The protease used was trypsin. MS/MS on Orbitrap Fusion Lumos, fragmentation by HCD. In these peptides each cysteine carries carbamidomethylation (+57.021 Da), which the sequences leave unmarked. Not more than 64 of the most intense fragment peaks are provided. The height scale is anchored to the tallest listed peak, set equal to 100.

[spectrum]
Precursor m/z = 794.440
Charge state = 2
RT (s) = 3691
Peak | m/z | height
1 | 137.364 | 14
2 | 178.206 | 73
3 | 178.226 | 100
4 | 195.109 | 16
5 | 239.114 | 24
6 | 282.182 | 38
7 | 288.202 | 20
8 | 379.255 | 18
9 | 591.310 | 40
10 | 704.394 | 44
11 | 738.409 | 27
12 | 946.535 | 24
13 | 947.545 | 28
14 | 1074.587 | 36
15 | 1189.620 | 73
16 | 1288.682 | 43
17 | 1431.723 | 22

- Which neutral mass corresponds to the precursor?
  Neutral mass = 2 × (m/z − 1.00728) = 1586.865 Da.

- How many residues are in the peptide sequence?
  Peptide length = 13 residues.

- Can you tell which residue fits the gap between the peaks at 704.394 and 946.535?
  The difference is 242.141, which corresponds to lysine (K) with a diglycine remnant of ubiquitin, residue mass 242.138.

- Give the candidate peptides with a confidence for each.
  1. LSVVDQK(+114.04)LSSEIR	0.99

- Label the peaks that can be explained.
  282.18: b3-H2O | 288.20: y2 | 591.31: y5 | 704.39: y6 | 946.54: y7 | 947.55: y7 13C | 1074.59: y8 | 1189.62: y9 | 1288.68: y10